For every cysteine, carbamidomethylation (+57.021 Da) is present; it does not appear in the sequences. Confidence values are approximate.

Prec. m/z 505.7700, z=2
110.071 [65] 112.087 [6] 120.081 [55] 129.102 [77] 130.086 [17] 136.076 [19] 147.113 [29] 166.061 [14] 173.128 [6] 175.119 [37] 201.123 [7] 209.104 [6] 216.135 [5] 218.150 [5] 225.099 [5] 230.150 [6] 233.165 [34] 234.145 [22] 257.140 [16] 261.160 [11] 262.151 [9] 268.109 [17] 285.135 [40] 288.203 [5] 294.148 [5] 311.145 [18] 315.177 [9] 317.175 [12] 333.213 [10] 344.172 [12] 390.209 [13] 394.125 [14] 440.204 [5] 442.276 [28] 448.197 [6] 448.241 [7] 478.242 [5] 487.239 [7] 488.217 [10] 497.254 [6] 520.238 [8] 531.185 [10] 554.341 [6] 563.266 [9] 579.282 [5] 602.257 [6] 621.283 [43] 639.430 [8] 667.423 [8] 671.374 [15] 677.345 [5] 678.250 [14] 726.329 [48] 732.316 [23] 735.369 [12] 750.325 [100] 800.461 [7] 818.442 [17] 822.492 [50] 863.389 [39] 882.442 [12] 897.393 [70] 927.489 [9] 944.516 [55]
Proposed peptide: KFGVGVEM[Oxidation]K, 90%
Theoretical neutral mass: 1009.5267 Da; Mass error: -1.2 ppm; Backbone bonds with an ion: 5 of 8; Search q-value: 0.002; Neutral mass: 1009.525 Da
Assignments:
110.071 [65][unknown] 112.087 [6][unknown] 120.081 [55][immonium F] 129.102 [77][y1-H2O] 130.086 [17][y1-NH3] 136.076 [19][unknown] 147.113 [29][y1] 166.061 [14][unknown] 173.128 [6][unknown] 175.119 [37][unknown] 201.123 [7][unknown] 209.104 [6][unknown] 216.135 [5][unknown] 218.150 [5][unknown] 225.099 [5][unknown] 230.150 [6][y2-CH4SO] 233.165 [34][unknown] 234.145 [22][unknown] 257.140 [16][unknown] 261.160 [11][unknown] 262.151 [9][unknown] 268.109 [17][unknown] 285.135 [40][unknown] 288.203 [5][unknown] 294.148 [5][y2] 311.145 [18][unknown] 315.177 [9][b3-H2O] 317.175 [12][unknown] 333.213 [10][unknown] 344.172 [12][unknown] 390.209 [13][unknown] 394.125 [14][unknown] 440.204 [5][unknown] 442.276 [28][unknown] 448.197 [6][unknown] 448.241 [7][unknown] 478.242 [5][unknown] 487.239 [7][unknown] 488.217 [10][unknown] 497.254 [6][parent-NH3++] 520.238 [8][unknown] 531.185 [10][unknown] 554.341 [6][unknown] 563.266 [9][unknown] 579.282 [5][y5] 602.257 [6][unknown] 621.283 [43][unknown] 639.430 [8][unknown] 667.423 [8][unknown] 671.374 [15][y7-CH4SO] 677.345 [5][unknown] 678.250 [14][unknown] 726.329 [48][unknown] 732.316 [23][unknown] 735.369 [12][y7] 750.325 [100][unknown] 800.461 [7][unknown] 818.442 [17][y8-CH4SO] 822.492 [50][unknown] 863.389 [39][unknown] 882.442 [12][y8] 897.393 [70][unknown] 927.489 [9][unknown] 944.516 [55][unknown]
Likely interfering peptide: FHYDDVSK (2+), giving y2 at 234.145, b2 at 285.135, y3 at 333.213, b3 at 448.197, y4 at 448.241, y5 at 563.266, b5 at 678.250, y6 at 726.329, y7 at 863.389

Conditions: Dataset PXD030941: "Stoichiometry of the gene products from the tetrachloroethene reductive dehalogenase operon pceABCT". Sonication lysis, ultracentrifugation into soluble and membrane fractions, RapiGest, reduction/alkylation, Trypsin/LysC digestion, C18 stage tip; nanoLC C18 150 min gradient on Orbitrap Exploris 480, DDA top10 HCD. Proteins were cut into peptides with trypsin. For these measurements the instrument was Orbitrap Exploris 480.